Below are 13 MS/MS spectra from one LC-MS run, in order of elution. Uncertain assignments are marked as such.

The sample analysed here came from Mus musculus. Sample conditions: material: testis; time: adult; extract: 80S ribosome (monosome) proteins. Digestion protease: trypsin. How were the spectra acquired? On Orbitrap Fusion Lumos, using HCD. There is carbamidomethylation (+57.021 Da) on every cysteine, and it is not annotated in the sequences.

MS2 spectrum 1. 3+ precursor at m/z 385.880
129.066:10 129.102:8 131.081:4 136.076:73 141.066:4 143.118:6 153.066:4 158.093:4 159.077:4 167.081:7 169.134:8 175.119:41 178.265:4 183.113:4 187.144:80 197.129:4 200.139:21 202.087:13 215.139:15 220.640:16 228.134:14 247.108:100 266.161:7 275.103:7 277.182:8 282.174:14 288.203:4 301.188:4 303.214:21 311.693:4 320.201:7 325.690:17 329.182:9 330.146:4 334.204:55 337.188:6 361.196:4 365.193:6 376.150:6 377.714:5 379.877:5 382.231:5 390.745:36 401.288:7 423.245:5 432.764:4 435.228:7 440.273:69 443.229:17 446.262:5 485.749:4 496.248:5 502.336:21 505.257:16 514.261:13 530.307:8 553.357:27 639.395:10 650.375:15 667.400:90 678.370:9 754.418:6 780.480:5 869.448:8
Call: EYT[-18.0106]INIHKR - likely, 65%; else E[-18.0106]YTINIHKR - unlikely, 20%
Source protein: Large ribosomal subunit protein eL31 (Rpl31, P62900) | Measured neutral mass: 1154.618 Da
Assigned peaks, taking the likeliest candidate: 175.12 = y_1+, 303.21 = y_2+, 440.27 = y_3+, 220.64 = y_3++, 553.36 = y_4+, 277.18 = y_4++, 667.40 = y_5+, 334.20 = y_5++, 780.48 = y_6+, 390.75 = y_6++, 376.15 = b_3+, 158.09 = y_1-NH3+, 423.25 = y_3-NH3+, 650.38 = y_5-NH3+, 325.69 = y_5-NH3++, 382.23 = y_6-NH3++, 275.10 = b_2-H2O+, 379.88 = p-H2O+++, 169.13 = int(T[-18.0106]I-CO), 197.13 = int(T[-18.0106]I), 200.14 = int(IN-CO), 228.13 = int(IN), 247.11 = int(YT[-18.0106]), 266.16 = int(HK), 365.19 = int(NIH), 136.08 = imm(Y)

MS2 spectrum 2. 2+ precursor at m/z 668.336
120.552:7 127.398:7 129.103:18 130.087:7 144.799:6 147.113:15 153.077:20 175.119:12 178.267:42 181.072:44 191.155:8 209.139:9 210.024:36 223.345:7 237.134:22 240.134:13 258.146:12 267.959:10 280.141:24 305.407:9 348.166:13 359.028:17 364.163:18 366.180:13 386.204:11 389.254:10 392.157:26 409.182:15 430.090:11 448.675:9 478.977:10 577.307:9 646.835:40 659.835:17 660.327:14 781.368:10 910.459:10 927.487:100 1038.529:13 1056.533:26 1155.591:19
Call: [+43.0058]-HVEPGNAAIQEK - possible, 40%
Measured neutral mass: 1334.657 Da
Assigned peaks: 147.11 = y_1+, 927.49 = y_9+, 1056.53 = y_10+, 1155.59 = y_11+, 181.07 = b_1+, 280.14 = b_2+, 409.18 = b_3+, 129.10 = y_1-H2O+, 130.09 = y_1-NH3+, 258.15 = y_2-H2O+, 386.20 = y_3-H2O+, 910.46 = y_9-NH3+, 1038.53 = y_10-H2O+, 153.08 = a_1+

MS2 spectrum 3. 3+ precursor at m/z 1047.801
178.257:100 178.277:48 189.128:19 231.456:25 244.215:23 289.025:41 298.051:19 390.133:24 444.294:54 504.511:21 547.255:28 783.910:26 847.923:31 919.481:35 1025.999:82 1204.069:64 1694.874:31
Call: MEEESGAPCVPSGN[+0.9840]GAPGPKGEERPTQNEK selected as M+1 - possible, 60%
Measured neutral mass: 3140.381 Da (M+1 peak)
Assigned peaks: 783.91 = y_14++, 1694.87 = y_16+, 847.92 = y_16++, 1026.00 = y_20++, 1204.07 = y_23++, 390.13 = b_3+

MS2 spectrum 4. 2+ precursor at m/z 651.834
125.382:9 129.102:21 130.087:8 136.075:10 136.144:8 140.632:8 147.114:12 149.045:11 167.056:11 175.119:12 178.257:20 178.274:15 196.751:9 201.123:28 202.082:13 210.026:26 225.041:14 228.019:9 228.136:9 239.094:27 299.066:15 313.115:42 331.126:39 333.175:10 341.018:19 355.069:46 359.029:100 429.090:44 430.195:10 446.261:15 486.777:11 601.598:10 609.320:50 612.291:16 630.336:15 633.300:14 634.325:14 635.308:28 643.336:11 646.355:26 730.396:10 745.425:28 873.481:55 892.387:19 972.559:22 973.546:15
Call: [+43.0058]-GTEVQVDDIKR - likely, 75%
Measured neutral mass: 1301.653 Da
Assigned peaks: 175.12 = y_1+, 646.36 = y_5+, 745.43 = y_6+, 873.48 = y_7+, 972.56 = y_8+, 486.78 = y_8++, 202.08 = b_2+, 331.13 = b_3+, 430.20 = b_4+, 313.12 = b_3-H2O+

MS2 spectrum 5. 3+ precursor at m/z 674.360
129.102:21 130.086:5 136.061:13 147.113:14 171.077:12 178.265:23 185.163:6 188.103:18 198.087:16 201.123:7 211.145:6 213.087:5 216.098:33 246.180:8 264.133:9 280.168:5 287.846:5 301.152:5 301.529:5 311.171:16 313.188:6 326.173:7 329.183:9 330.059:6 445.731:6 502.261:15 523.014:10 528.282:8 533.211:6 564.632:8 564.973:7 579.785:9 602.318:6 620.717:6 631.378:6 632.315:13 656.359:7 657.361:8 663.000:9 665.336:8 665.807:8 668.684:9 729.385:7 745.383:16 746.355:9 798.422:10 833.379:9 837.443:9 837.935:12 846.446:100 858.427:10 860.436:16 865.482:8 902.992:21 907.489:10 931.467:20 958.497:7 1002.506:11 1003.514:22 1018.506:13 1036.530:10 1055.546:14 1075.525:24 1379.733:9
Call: NTLPSKETIEQEKEFVK selected as M+1 - probable, 90%
Modified residues: none | Calculated mass: 2019.0524 Da | Source protein: Thymosin beta 15a (Tmsb15a, A2AEH9) | Measured neutral mass: 2020.058 Da (M+1 peak)
Assigned peaks: 147.11 = y_1+, 246.18 = y_2+, 907.49 = y_7+, 1036.53 = y_8+, 846.45 = y_14++, 564.63 = y_14+++, 902.99 = y_15++, 216.10 = b_2+, 329.18 = b_3+, 129.10 = y_1-H2O+, 130.09 = y_1-NH3+, 445.73 = y_7-NH3++, 837.44 = y_14-H2O++, 837.94 = y_14-NH3++, 198.09 = b_2-H2O+, 311.17 = b_3-H2O+, 188.10 = a_2+, 313.19 = int(PSK), 656.36 = int(PSKETI), 657.36 = int(PSKETI) isotope

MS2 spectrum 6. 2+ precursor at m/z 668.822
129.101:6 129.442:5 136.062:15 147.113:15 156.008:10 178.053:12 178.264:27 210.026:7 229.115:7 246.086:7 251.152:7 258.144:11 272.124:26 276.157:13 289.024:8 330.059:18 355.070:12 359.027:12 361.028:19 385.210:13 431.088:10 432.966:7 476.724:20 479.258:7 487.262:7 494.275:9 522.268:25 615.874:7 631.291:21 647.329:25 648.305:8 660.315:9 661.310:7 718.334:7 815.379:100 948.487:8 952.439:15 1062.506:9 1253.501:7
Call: [+43.0058]-DLLHPSPEEEK - probable, 90%
Modified residues: carbamylation on the N-terminus | Calculated mass: 1335.6307 Da | Source protein: Small ribosomal subunit protein eS27 (Rps27, Q6ZWU9) | Measured neutral mass: 1335.629 Da
Assigned peaks: 147.11 = y_1+, 276.16 = y_2+, 631.29 = y_5+, 718.33 = y_6+, 815.38 = y_7+, 952.44 = y_8+, 476.72 = y_8++, 272.12 = b_2+, 385.21 = b_3+, 522.27 = b_4+, 129.10 = y_1-H2O+, 258.14 = y_2-H2O+, 494.28 = a_4+, 660.32 = p-NH3++, 251.15 = int(LH)

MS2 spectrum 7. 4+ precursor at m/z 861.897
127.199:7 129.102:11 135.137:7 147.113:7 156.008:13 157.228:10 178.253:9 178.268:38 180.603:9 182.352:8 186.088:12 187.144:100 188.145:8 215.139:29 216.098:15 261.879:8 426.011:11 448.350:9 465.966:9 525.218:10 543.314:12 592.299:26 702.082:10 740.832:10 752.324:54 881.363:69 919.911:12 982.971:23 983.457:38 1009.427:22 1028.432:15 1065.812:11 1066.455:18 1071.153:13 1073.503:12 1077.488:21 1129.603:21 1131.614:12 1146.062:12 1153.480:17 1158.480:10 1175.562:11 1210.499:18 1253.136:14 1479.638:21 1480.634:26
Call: TISQIKLESEMETDCKAPTAGSGQECSTQEK selected as M+1 - probable, 90%
Modified residues: only the fixed ones | Calculated mass: 3442.5538 Da | Source protein: La-related protein 7 (Larp7, Q05CL8) | Measured neutral mass: 3443.559 Da (M+1 peak)
Assigned peaks: 147.11 = y_1+, 592.30 = y_5+, 752.32 = y_6+, 881.36 = y_7+, 1009.43 = y_8+, 1066.46 = y_9+, 1153.48 = y_10+, 1210.50 = y_11+, 1479.64 = y_14+, 919.91 = y_17++, 215.14 = b_2+, 543.31 = b_5+, 1129.60 = b_10+, 982.97 = b_17++, 129.10 = y_1-H2O+, 525.22 = y_9-NH3++, 1073.50 = b_19-NH3++, 187.14 = a_2+, 186.09 = int(GQ), 216.10 = int(SQ), 188.15 = a_2+ isotope, 1480.63 = y_14+ isotope

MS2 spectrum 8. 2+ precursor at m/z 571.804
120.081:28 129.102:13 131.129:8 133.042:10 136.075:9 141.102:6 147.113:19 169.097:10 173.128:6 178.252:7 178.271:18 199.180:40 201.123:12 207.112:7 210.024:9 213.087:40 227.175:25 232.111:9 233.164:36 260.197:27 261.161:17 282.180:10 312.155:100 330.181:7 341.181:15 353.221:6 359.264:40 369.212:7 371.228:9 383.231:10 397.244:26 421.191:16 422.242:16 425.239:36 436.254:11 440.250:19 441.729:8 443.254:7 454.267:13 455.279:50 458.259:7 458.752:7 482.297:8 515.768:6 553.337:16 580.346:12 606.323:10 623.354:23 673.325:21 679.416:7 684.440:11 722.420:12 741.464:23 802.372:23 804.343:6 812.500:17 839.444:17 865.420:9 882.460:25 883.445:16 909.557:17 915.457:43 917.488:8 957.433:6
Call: LFCVGFTK[+43.0058]K - probable, 90%
Modified residues: carbamylation on K8 | Calculated mass: 1141.5954 Da | Measured neutral mass: 1141.593 Da
Assigned peaks: 147.11 = y_1+, 623.35 = y_5+, 722.42 = y_6+, 882.46 = y_7+, 441.73 = y_7++, 261.16 = b_2+, 421.19 = b_3+, 129.10 = y_1-H2O+, 606.32 = y_5-NH3+, 865.42 = y_7-NH3+, 233.16 = a_2+, 120.08 = imm(F), 133.04 = imm(C(cam))

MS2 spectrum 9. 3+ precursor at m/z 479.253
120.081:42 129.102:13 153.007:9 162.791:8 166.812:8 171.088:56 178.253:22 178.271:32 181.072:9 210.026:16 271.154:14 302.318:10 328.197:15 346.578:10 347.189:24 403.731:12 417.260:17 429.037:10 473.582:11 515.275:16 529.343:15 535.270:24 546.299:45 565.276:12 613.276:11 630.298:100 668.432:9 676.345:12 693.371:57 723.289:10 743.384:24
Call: [+43.0058]-RAPFDLFENRK - likely, 80%
Measured neutral mass: 1434.737 Da
Assigned peaks: 417.26 = y_3+, 546.30 = y_4+, 693.37 = y_5+, 347.19 = y_5++, 403.73 = y_6++, 271.15 = b_2+, 515.28 = b_4+, 630.30 = b_5+, 743.38 = b_6+, 129.10 = y_1-H2O+, 676.35 = y_5-NH3+, 613.28 = b_5-NH3+, 473.58 = p-NH3+++, 120.08 = imm(F)

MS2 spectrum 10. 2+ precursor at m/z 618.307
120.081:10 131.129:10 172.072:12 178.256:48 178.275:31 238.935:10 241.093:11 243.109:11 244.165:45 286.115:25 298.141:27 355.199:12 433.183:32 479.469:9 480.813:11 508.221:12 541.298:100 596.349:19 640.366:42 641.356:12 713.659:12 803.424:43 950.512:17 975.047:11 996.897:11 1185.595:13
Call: [+43.0058]-AGNFYVPAEPK - probable, 85%
Modified residues: carbamylation on the N-terminus | Calculated mass: 1234.5982 Da | Source protein: Large ribosomal subunit protein uL30 (Rpl7, P14148) | Measured neutral mass: 1234.599 Da
Assigned peaks: 244.17 = y_2+, 541.30 = y_5+, 640.37 = y_6+, 803.42 = y_7+, 172.07 = b_2+, 286.12 = b_3+, 433.18 = b_4+, 355.20 = y_3-H2O+, 298.14 = int(PAE), 120.08 = imm(F)

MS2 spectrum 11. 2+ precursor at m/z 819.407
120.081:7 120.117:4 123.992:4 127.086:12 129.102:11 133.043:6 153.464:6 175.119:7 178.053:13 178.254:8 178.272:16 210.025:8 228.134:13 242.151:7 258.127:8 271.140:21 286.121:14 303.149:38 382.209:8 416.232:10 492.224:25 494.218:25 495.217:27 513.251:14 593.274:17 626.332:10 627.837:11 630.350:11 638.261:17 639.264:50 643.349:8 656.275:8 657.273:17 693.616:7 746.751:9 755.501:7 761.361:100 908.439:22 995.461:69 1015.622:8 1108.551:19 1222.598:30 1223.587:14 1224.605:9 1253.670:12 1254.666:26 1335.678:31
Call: MK[+43.0058]LNISFPATGCQK - probable, 90%
Modified residues: carbamylation on K2 | Calculated mass: 1636.8065 Da | Source protein: Small ribosomal subunit protein eS6 (Rps6, P62754) | Measured neutral mass: 1636.799 Da
Assigned peaks: 492.22 = y_4+, 593.27 = y_5+, 761.36 = y_7+, 908.44 = y_8+, 995.46 = y_9+, 1108.55 = y_10+, 1222.60 = y_11+, 1335.68 = y_12+, 303.15 = b_2+, 416.23 = b_3+, 643.35 = b_5+, 129.10 = y_1-H2O+, 286.12 = b_2-NH3+, 513.25 = b_4-NH3+, 626.33 = b_5-NH3+, 228.13 = int(LN), 120.08 = imm(F), 133.04 = imm(C(cam))

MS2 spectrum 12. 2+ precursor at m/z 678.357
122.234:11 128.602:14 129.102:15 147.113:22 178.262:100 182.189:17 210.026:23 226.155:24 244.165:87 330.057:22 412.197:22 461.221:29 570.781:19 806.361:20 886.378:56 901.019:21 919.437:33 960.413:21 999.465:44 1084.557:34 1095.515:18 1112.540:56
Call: unassigned
Measured neutral mass: 1354.699 Da

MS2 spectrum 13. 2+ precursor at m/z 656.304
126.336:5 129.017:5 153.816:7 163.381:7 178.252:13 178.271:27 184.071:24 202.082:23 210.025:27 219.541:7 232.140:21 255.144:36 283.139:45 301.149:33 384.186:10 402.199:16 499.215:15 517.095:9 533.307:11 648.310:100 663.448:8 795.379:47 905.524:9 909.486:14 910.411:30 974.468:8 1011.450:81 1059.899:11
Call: [+43.0058]-GTVTDFPGFDGR - probable, 85%
Modified residues: carbamylation on the N-terminus | Calculated mass: 1310.5891 Da | Source protein: Annexin A5 (Anxa5, P48036) | Measured neutral mass: 1310.593 Da
Assigned peaks: 232.14 = y_2+, 648.31 = y_6+, 795.38 = y_7+, 910.41 = y_8+, 1011.45 = y_9+, 202.08 = b_2+, 301.15 = b_3+, 402.20 = b_4+, 184.07 = b_2-H2O+, 283.14 = b_3-H2O+, 384.19 = b_4-H2O+, 499.22 = b_5-H2O+